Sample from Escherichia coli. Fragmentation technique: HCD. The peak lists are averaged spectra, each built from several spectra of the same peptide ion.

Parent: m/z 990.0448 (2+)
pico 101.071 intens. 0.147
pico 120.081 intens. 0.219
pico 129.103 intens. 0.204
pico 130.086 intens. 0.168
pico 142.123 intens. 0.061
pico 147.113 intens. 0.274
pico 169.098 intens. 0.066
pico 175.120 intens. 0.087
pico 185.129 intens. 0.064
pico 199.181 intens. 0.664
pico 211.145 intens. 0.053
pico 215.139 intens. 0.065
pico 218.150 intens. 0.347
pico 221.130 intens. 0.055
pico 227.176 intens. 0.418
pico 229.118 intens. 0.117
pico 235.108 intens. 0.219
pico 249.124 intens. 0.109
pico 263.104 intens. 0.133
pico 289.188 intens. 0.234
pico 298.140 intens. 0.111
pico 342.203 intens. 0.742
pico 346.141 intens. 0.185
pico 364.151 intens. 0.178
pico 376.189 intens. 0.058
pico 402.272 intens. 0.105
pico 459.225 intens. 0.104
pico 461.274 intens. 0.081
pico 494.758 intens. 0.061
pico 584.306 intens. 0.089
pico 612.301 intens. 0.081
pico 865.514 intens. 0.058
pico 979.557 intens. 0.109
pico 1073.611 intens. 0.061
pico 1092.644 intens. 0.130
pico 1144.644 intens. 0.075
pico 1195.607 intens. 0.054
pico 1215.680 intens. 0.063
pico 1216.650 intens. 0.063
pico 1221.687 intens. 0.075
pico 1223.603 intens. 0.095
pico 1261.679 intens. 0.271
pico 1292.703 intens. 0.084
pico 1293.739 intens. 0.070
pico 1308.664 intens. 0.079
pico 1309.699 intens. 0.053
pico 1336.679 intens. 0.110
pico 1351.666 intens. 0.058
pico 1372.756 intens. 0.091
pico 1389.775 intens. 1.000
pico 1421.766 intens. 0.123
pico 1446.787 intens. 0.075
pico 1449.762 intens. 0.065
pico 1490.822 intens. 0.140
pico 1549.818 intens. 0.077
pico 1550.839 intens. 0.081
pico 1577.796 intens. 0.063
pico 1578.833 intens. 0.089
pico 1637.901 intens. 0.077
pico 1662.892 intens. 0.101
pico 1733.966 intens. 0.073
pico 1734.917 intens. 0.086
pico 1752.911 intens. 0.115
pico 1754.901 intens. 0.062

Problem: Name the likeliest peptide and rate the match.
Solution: LLDFTPAELNSLLQLAAK with a sodium ion in place of a proton (+21.982 Da) (unlocalised) (firm)

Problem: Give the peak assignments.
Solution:
- immonium Q, 101.071
- immonium F, 120.081
- y1, 169.098
- int LA, 185.129
- a2, 199.181
- int FT-CO, 221.130
- b2, 227.176
- int LD, 229.118
- int DF-CO, 235.108
- int FT, 249.124
- int DF, 263.104
- int PAE, 298.140
- b3, 342.203
- int DFT-H2O, 346.141
- int DFT, 364.151
- int LDF, 376.189
- int PAELNS, 612.301
- y8, 865.514
- y9, 979.557
- y10, 1092.644
- y11, 1221.687
- y13-NH3, 1372.756
- y13, 1389.775
- y14, 1490.822
- y15, 1637.901
- y16-H2O, 1734.917
- y16, 1752.911